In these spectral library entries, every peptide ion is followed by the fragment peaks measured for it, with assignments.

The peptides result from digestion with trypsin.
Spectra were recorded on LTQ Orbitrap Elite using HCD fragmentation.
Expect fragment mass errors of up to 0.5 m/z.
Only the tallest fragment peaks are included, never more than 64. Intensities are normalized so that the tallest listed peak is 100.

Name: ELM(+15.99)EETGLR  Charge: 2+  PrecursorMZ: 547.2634
129.1 26
136.1 13
147.0 20
173.1 41
175.1 22 y1
189.1 31
197.2 18
201.2 40
214.2 17
215.1 34 a2
216.1 19
217.0 31
229.2 16
230.1 20
234.1 23
242.2 13
244.1 14
277.1 13
301.1 14
305.2 18
324.2 14
345.3 29 y3
371.4 14
372.2 83 b3-H2O
394.3 26
408.4 27
418.1 17
426.3 48 y7(2+)
427.3 18
428.7 13
434.3 13
446.3 72 y4
447.4 15 y4 13C
450.5 15
482.5 23
488.2 14
490.3 24
497.4 38
501.2 25 b4-H2O
506.5 85
508.1 14
511.4 14
515.5 28
516.5 16
525.0 19
526.0 18
529.6 32
532.3 16
537.6 20
538.5 61 prec-H2O(2+)
541.5 19
575.3 54 y5
629.4 17
641.4 15
686.4 22 y6-H2O
687.4 13 y6-H2O 13C
704.4 100 y6
705.4 32 y6 13C
776.4 19
787.4 20
851.4 41 y7
875.6 15
876.5 24
892.5 22
Confidence: almost certain, 99%

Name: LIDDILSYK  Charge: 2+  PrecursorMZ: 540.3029
129.1 2
130.1 1
136.0 2 immonium Y
147.1 4 y1
187.1 14
199.2 85 a2
200.1 8
201.1 2
215.1 4
227.2 17 b2
228.2 2
229.2 2
301.0 1
310.2 7 y2
342.2 3 b3
344.1 6
397.3 14 y3
398.3 2 y3 13C
413.2 1
419.1 1
426.6 1
429.2 1
457.2 7 b4
463.4 2
483.9 2
510.3 8 y4
511.3 2 y4 13C
526.3 3
542.4 1
544.3 3
552.2 1
576.2 2
607.4 6
623.4 9 y5
624.4 2 y5 13C
630.6 2
639.4 15
662.7 1
671.9 6
689.3 2
694.9 2
703.9 12
738.4 10 y6
739.4 4 y6 13C
835.5 2
853.4 100 y7
854.4 37 y7 13C
855.4 1
966.6 15 y8
967.5 8 y8 13C
Confidence: almost certain, 99%

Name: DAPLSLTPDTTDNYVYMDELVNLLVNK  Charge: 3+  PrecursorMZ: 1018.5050
229.2 38
243.0 47
245.2 22
261.2 27 y2
263.3 29
299.1 34
302.2 23
358.1 71
360.2 61 y3
369.2 32
473.3 35 y4
512.3 53
523.4 24
579.3 42 b6-H2O or y10(2+)
584.6 40
597.2 60 b6
661.3 22
680.3 52
698.4 50 b7
700.4 100 y6
701.5 56 y6 13C
705.8 28
734.9 23
746.2 26
799.6 21 y7
845.9 24
861.4 21
877.7 35
879.6 21
891.3 27
893.3 22
912.9 23 y8
913.7 26
958.1 60
962.9 23
1009.7 47
1021.6 23
1049.5 46
1061.0 29
1070.3 24
1079.2 45
1080.4 41
1156.9 81 y10
1157.7 31 y10 13C
1166.2 23
1170.7 50
1178.9 42 y20(2+)
1194.0 25
1198.6 31
1220.1 21 y21-H2O(2+)
1221.6 21
1265.7 36
1287.9 49 y11
1301.2 28
1341.7 40 b13
1433.8 22 y12-NH3
1450.8 33 y12
1452.0 45
1504.8 43 b14
1514.8 25
1531.7 25
1570.9 23
1603.9 21 b15
1605.0 34
Confidence: almost certain, 99%

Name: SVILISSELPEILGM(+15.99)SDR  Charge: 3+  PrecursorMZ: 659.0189
159.1 33 a2
187.1 25 b2
199.1 34
217.2 22
286.3 23
297.1 18
300.2 31 b3
301.2 21
326.8 22
347.5 19
365.6 18
368.2 18
413.2 22 b4
446.0 23
453.5 20
468.9 27 y8(2+)
471.1 29
474.3 22
500.3 25
503.3 18
504.4 21
512.1 23
517.3 71 y9(2+)
521.4 19
523.8 26
526.2 27
529.9 29
531.3 22
559.0 22
578.2 19
579.4 20
581.3 72 y5
585.0 20 b11(2+)
588.4 23
603.6 18
610.0 20
615.3 19
619.5 24
629.1 19
640.3 31
641.3 20
644.2 19
652.5 56
653.3 19
694.4 24 y6
714.3 22
717.2 18
744.4 24
747.2 24
751.4 19
782.8 23
814.6 38
815.7 31
820.9 100
830.3 23
844.5 37
854.5 27
905.0 18
935.3 27
959.0 29
1015.2 36
1033.5 73 y9
1034.6 20 y9 13C
1129.9 18
Confidence: almost certain, 99%

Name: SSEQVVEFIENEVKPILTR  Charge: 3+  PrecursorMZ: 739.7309
173.2 11
175.1 11 y1 or b2
199.3 13
201.1 12
228.2 15
229.0 11
240.0 16
244.2 16
258.1 10
276.2 9 y2
286.1 12 b3-H2O
321.2 8
343.3 9
357.1 12
375.1 9
402.2 8
432.2 17 b4
456.2 9
531.2 14 b5
533.6 9
556.9 29
563.2 10 y14(3+)
599.5 25 y5
613.0 8
615.3 8
620.5 10
630.3 11 b6
633.2 11
656.6 13 y11(2+)
665.5 9
667.3 9
676.5 9
699.1 11
704.4 13
705.4 12
707.7 10
719.1 11
721.3 16
727.6 16 y6
728.6 8 y6 13C
730.2 31 y12(2+)
731.1 32
733.3 15
772.2 12
794.7 54 y13(2+)
795.5 16
826.4 19 y7
829.8 10
836.0 14
844.2 100 y14(2+)
845.1 53
848.8 11
859.6 9
864.4 9
893.4 18 y15(2+)
894.2 66
949.5 9
957.8 27 y16(2+)
958.5 14
1022.4 14 y17(2+) or b18(2+)
1023.4 19
1106.5 11
1107.6 9
1198.7 11 y10
Confidence: almost certain, 99%

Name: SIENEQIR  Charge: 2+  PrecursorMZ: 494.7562
102.1 4
128.2 4
129.1 12
130.1 7
133.1 4
136.0 5
147.1 10
157.1 7 y1-H2O
173.1 100 a2
174.1 7
175.1 9 y1
183.1 6 b2-H2O
185.1 4
187.1 4
200.2 9
201.1 23 b2
215.2 4
218.2 4
229.1 3
235.1 4
243.1 4
244.1 7
288.2 6 y2
329.2 3
330.2 3
333.3 3
355.3 3
356.4 3
416.2 8 y3
434.3 5
443.3 3
450.5 3
462.3 4
463.5 4
472.5 3
477.1 4
485.5 12 prec-H2O(2+)
486.4 7
487.2 3
488.0 3
545.3 8 y4
547.3 4
562.2 8
574.4 3
659.4 24 y5
660.4 13 y5 13C
691.4 6
724.5 3
742.5 5
760.4 4
770.4 8 y6-H2O
771.4 9 y6-NH3
774.4 3
788.5 81 y6
789.5 40 y6 13C
790.5 6
799.3 3
804.5 6
813.5 3
814.5 3 b7
841.5 5
859.5 3
875.4 4
900.5 3
Confidence: almost certain, 99%